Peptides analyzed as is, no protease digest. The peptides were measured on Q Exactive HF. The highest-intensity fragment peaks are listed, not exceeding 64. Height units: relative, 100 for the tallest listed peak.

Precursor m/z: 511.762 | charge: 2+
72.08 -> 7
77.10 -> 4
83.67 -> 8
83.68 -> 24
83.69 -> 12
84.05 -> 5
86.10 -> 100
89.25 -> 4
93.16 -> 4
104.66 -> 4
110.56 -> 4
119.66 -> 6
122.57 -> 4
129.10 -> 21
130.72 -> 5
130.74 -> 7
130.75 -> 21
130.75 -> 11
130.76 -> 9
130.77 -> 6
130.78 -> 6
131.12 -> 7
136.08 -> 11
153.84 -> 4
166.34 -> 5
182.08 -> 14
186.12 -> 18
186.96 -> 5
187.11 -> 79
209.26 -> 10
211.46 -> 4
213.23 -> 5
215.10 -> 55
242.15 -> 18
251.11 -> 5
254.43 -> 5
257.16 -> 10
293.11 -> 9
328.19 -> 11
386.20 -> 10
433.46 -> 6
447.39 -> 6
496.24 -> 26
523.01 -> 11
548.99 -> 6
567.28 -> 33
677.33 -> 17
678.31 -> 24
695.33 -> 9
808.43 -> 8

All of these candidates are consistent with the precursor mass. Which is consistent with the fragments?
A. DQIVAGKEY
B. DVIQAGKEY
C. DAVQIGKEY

Best fit: B

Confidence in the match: 99%
Annotated peaks:
* 72.08 = immonium V
* 84.05 = immonium E-H2O
* 86.10 = immonium L/I
* 136.08 = immonium Y
* 182.08 = y1+
* 186.12 = int(GK)
* 187.11 = a2+
* 215.10 = b2+
* 242.15 = int(IQ)
* 257.16 = int(AGK)
* 293.11 = y2-H2O+
* 328.19 = b3+
* 386.20 = int(AGKE)
* 496.24 = y4+
* 567.28 = y5+
* 677.33 = y6-H2O+
* 678.31 = y6-NH3+
* 695.33 = y6+
* 808.43 = y7+